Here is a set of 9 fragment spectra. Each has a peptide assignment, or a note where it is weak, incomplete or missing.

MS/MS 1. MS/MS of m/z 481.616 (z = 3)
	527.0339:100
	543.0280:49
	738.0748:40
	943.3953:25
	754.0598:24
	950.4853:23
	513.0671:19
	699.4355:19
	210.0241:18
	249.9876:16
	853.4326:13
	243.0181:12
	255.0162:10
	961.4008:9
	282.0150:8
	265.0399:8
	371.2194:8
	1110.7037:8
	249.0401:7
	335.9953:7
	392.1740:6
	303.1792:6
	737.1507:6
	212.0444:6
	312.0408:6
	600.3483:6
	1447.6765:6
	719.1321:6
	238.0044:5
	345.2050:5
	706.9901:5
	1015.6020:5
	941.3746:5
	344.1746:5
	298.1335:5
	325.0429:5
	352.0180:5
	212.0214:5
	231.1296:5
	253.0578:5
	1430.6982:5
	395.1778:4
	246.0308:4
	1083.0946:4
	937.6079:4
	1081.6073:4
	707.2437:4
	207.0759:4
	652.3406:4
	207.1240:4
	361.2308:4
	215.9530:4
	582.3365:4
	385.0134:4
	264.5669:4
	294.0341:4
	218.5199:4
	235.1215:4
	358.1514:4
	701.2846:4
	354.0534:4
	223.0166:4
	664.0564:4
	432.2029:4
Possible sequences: {"VLNPTLSKISSQR": "60%"}
Annotation: {"303.1792": "y2"}

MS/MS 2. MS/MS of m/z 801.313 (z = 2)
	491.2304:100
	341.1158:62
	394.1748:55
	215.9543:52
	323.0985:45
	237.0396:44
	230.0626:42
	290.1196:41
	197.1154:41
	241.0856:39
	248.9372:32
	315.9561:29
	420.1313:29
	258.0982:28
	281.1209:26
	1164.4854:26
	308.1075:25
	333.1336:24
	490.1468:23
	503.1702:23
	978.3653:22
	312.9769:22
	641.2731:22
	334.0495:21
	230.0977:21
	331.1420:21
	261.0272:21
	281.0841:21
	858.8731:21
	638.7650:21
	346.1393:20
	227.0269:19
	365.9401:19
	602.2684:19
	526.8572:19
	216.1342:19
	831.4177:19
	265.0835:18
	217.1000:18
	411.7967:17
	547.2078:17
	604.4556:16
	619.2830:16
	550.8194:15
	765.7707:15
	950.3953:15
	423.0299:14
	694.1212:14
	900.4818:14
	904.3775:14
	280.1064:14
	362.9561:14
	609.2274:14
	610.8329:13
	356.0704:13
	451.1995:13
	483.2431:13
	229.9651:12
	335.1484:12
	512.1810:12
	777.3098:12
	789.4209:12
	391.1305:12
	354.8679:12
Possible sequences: {"FC(cam)EESTDNQPC(cam)SK": "90%"}
Annotation: {"394.1748": "y3", "491.2304": "y4", "619.2830": "y5", "308.1075": "b2", "216.1342": "y2-H2O", "602.2684": "y5-NH3", "638.7650": "y11-H2O 2+", "280.1064": "a2"}

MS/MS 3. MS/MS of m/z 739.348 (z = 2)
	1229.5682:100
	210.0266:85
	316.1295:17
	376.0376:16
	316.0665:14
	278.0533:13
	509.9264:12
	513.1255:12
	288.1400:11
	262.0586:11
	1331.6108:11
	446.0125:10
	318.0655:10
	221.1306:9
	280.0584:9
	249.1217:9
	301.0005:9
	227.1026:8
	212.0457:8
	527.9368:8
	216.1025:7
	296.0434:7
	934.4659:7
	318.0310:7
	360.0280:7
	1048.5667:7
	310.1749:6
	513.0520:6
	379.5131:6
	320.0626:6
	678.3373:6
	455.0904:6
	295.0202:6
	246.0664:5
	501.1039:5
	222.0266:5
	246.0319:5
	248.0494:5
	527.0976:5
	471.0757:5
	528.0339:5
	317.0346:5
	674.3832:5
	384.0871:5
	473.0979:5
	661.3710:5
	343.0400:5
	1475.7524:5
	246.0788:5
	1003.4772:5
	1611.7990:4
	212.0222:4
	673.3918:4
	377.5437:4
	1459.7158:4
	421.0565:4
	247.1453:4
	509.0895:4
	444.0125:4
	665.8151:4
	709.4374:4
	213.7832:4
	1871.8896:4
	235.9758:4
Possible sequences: {"FTPEC(cam)LC(cam)FIYK": "90%"}
Annotation: {"310.1749": "y2", "1003.4772": "y7", "1229.5682": "y9", "665.8151": "y10 2+", "249.1217": "b2", "221.1306": "a2"}

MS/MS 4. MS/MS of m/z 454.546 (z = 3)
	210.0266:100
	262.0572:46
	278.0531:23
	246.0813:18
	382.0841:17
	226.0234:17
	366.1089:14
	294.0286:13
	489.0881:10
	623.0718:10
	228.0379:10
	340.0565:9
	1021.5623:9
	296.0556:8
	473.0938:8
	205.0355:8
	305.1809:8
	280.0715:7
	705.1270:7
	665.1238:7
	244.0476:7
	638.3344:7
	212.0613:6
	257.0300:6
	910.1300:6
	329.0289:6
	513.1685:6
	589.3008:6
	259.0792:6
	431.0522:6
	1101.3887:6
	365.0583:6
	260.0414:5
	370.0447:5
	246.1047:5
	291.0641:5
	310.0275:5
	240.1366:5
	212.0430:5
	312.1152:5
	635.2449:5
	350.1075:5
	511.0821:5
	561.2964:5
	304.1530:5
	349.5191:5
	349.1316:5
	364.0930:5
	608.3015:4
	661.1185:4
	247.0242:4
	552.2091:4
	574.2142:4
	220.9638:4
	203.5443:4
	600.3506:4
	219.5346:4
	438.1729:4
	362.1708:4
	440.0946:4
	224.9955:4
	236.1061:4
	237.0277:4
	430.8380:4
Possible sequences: {"NDHANTAFWTGK": "90%"}
Annotation: {"305.1809": "y3", "638.3344": "y5", "438.1729": "b4", "552.2091": "b5", "349.1316": "b3-H2O", "350.1075": "b3-NH3", "635.2449": "b6-H2O"}

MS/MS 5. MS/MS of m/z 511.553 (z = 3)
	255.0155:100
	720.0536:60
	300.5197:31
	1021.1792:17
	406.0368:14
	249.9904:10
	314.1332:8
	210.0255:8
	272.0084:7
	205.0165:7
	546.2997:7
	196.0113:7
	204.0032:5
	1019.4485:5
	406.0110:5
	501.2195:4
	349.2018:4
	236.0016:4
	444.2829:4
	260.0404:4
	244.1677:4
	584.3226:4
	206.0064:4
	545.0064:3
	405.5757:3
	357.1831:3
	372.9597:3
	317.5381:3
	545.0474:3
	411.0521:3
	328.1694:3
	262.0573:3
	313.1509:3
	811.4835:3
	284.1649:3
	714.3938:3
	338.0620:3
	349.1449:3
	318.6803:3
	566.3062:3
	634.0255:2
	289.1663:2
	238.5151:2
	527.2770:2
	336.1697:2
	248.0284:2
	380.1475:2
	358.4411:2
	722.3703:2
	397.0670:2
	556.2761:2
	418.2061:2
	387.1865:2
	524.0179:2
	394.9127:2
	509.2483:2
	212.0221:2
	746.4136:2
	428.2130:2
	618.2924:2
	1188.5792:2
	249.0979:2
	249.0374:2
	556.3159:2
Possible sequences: {"DFTWHSYSC(cam)TTK": "60%"}
Annotation: {"349.2018": "y3", "509.2483": "y4"}

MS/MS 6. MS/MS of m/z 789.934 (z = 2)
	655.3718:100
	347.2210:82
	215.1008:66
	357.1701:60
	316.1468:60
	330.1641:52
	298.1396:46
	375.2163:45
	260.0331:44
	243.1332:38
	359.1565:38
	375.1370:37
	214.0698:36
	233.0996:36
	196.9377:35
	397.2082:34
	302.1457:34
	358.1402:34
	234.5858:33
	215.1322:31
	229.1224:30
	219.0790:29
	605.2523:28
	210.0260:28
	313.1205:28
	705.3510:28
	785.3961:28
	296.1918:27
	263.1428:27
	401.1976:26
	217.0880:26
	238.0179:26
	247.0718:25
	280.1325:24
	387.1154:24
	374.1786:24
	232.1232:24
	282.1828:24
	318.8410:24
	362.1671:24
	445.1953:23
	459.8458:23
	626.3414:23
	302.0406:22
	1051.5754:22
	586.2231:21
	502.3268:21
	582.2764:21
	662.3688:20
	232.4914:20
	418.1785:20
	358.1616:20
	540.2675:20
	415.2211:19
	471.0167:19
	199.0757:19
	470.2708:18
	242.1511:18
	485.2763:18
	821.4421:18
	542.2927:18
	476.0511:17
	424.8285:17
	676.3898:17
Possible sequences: {"DVLSLEDLSFLLSK": "90%"}
Annotation: {"1051.5754": "y9", "626.3414": "y11 2+", "215.1008": "b2", "415.2211": "b4", "676.3898": "y6-H2O", "397.2082": "b4-H2O"}

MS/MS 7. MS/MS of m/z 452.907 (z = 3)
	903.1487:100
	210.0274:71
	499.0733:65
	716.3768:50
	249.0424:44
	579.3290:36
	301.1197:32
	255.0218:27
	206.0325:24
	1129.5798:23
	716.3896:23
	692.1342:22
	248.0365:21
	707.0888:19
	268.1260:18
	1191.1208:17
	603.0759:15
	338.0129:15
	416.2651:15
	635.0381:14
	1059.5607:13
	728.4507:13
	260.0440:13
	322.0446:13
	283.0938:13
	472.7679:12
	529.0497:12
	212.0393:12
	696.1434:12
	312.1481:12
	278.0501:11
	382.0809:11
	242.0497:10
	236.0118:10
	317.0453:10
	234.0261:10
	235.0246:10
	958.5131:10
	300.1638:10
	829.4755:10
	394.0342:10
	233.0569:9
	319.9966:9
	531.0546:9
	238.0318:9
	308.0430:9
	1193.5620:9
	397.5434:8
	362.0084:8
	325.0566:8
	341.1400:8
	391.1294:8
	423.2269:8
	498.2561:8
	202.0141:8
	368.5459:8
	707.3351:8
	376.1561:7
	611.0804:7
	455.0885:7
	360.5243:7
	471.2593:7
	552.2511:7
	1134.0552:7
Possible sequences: {"NLDGQIHYLQR": "90%"}
Annotation: {"416.2651": "y3", "579.3290": "y4", "716.3896": "y5", "829.4755": "y6", "1129.5798": "y9"}

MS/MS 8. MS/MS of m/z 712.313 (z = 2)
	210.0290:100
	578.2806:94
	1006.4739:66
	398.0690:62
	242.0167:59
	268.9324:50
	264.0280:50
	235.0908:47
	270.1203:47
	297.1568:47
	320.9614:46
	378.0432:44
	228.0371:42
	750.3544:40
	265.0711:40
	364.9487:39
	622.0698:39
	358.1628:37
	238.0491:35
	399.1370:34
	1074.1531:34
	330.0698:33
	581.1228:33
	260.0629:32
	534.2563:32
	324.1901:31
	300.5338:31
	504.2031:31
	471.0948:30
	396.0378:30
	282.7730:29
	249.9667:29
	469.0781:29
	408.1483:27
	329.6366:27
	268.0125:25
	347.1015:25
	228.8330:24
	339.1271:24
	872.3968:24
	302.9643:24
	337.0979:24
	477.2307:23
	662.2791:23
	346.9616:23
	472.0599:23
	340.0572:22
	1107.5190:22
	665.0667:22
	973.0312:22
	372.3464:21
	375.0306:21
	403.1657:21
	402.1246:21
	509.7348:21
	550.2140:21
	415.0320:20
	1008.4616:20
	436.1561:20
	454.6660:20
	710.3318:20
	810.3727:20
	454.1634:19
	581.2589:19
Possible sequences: {"DNSTADELTTNDK": "90%"}
Annotation: {"477.2307": "y4", "578.2806": "y5", "1006.4739": "y9", "1107.5190": "y10"}

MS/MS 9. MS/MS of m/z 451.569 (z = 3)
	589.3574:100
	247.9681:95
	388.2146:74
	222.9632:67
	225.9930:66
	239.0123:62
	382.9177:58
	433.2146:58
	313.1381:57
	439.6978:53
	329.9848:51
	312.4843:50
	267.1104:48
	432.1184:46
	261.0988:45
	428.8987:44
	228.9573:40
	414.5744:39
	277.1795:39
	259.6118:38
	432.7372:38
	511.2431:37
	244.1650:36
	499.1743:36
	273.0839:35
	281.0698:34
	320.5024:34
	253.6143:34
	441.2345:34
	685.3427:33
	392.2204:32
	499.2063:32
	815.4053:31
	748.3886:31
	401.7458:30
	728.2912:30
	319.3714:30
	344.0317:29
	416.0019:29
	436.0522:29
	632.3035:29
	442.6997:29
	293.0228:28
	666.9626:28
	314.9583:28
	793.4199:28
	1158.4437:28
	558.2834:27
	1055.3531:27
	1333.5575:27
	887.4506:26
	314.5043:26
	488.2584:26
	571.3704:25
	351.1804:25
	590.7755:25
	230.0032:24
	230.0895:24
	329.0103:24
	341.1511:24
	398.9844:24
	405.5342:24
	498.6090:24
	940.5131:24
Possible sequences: {"LSGDVPVSSQHAR": "60%"}
Annotation: {"685.3427": "y6", "441.2345": "y8 2+"}

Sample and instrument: Biological source: Saccharomyces cerevisiae. GFP-Trap magnetic bead immunoprecipitation of NS-mtGFP from yeast lysates, two-step on-bead trypsin digest, C18 stage tips; nano-LC (Acclaim PepMap C18, 50 cm, 360 min gradient) on Impact II Q-TOF, data-dependent MS/MS. Protein cleavage by trypsin. Measurements were performed with impact II as the instrument. The peak lists were processed by MaxQuant, which moves fragments of known charge to their 1+ m/z.